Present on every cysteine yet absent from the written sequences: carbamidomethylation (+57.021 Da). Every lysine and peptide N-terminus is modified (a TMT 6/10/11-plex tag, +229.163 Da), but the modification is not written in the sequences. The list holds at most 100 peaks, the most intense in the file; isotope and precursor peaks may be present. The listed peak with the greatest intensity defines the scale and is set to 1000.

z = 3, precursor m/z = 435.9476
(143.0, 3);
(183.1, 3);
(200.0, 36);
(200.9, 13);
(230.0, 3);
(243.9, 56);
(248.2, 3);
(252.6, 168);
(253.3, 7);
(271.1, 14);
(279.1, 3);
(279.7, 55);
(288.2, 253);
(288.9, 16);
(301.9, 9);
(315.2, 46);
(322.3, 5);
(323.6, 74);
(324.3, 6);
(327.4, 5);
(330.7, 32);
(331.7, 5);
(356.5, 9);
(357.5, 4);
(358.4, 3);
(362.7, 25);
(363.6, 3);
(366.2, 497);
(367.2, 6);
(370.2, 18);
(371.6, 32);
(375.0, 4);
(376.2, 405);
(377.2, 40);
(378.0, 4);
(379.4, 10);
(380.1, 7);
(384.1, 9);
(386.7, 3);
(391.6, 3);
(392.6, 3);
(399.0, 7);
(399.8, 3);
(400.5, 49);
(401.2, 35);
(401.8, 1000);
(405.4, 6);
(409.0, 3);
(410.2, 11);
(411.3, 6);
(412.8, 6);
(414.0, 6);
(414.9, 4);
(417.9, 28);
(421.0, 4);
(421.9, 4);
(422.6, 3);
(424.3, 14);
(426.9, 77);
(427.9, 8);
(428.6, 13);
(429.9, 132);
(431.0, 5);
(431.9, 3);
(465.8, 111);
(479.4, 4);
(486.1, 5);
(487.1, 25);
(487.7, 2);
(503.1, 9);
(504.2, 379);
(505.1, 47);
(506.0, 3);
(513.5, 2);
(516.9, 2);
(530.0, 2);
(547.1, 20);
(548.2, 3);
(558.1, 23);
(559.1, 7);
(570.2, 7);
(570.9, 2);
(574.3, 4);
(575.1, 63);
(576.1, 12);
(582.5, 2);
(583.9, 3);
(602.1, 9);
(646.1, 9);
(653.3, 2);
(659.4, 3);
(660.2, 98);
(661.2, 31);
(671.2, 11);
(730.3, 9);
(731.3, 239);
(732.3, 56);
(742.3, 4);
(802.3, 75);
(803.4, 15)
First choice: AVFLAAQK
Chance of being right: 99%
Close rivals: none found
Modified residues: only the fixed ones
Molecular formula: C56[13C]8H106N12[15N]2O14
Precursor mass error: -0.9 ppm
Cleavages seen: 5 of 7
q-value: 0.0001
From protein: Large ribosomal subunit protein uL11m (Mrpl11, Q9CQF0)
Residues: 172-179
Measured neutral mass: 1304.821 Da
Interpreted peaks: y1+ = 376.2; y2+ = 504.2; y2++ = 252.6; y3+ = 575.1; y3++ = 288.2; y4++ = 323.6; b3+ = 547.1; b4+ = 660.2; b4++ = 330.7; b5+ = 731.3; b5++ = 366.2; b6+ = 802.3; b6++ = 401.8; b7++ = 465.8; y2-NH3+ = 487.1; y3-NH3+ = 558.1; precursor-H2O+++ = 429.9; y1+ M+1 = 377.2; y2+ M+1 = 505.1; b3+ M+1 = 548.2; y3-NH3+ M+1 = 559.1; y3+ M+1 = 576.1; b4+ M+1 = 661.2; b5+ M+1 = 732.3; b6+ M+1 = 803.4

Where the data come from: Organism(s): Mus musculus. The proteins were cleaved with trypsin. Note that fragmentation was by CID. Fragment masses are of low resolution, good to about 0.5 m/z.